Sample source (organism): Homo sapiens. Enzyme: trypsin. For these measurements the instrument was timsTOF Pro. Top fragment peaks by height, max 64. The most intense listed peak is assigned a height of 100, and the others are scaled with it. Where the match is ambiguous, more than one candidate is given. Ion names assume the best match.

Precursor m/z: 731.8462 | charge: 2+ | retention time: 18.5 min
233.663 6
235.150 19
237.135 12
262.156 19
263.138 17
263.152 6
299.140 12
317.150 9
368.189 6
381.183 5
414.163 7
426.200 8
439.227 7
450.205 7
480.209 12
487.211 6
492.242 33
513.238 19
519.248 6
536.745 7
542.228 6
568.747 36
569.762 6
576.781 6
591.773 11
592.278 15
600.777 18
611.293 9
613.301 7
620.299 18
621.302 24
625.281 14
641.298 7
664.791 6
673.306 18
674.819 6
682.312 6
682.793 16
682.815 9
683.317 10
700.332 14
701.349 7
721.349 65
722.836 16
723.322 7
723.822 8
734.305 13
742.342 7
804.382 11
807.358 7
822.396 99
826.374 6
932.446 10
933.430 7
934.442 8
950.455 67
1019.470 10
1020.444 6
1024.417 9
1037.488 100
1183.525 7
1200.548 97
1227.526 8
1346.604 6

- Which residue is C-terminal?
  It is arginine (R).

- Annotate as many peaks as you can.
  b2: 263.138
int YYS: 414.163
b3: 426.200
int YSQT: 480.209
y4: 492.242
b4: 513.238
y9^2: 519.248
int YYSQ: 542.228
y10-H2O^2: 591.773
y10-H2O^2 13C: 592.278
y10^2: 600.777
a5: 613.301
y5: 620.299
b5: 641.298
y11-H2O^2: 673.306
y11^2: 682.312
y11^2 13C: 682.815
y11^2 13C2: 683.317
y6: 721.349
p-H2O^2: 722.836
p-NH3^2: 723.322
p-NH3^2 13C: 723.822
b6: 742.342
y7-H2O: 804.382
y7: 822.396
b7-NH3: 826.374
y8-H2O: 932.446
y8-NH3: 933.430
y8: 950.455
y9-H2O: 1019.470
y9: 1037.488
b10-H2O: 1183.525
y10: 1200.548
y11-NH3: 1346.604

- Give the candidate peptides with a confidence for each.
  VYYSQTTQTESR [99%]

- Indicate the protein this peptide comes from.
  ATP-sensitive inward rectifier potassium channel 10 (KCNJ10, P78508), residues 7 to 18.

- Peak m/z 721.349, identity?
  At m/z 721.349 the ion is y6, which denotes the last 6 residues (TQTESR), charge 1+.